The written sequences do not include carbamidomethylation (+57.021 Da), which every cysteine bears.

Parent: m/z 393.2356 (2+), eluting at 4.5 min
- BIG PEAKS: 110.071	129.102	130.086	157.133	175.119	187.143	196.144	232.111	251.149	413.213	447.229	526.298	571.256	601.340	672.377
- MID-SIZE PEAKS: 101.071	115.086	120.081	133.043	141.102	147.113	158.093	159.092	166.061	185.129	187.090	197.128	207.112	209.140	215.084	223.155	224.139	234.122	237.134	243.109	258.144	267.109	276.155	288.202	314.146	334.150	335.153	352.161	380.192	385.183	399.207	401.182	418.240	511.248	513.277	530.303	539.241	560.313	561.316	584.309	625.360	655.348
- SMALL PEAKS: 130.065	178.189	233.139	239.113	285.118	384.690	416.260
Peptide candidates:
1. IAANQLR, 0.80
2. LAANQIR, 0.20
Mass alone cannot separate the I and L versions.
Observed mass: 784.457 Da
Peak assignments for the leading candidate: 101.071 [immonium Q], 157.133 [a2], 158.093 [y1-NH3], 175.119 [y1], 185.129 [b2], 288.202 [y2], 314.146 [internal ANQ], 385.183 [internal AANQ], 416.260 [y3], 513.277 [y4-NH3], 530.303 [y4], 584.309 [y5-NH3], 601.340 [y5], 655.348 [y6-NH3], 672.377 [y6]

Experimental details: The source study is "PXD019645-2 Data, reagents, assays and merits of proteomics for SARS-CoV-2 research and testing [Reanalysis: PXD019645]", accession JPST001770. The sample was digested using trypsin. The instrument was Orbitrap Fusion Lumos.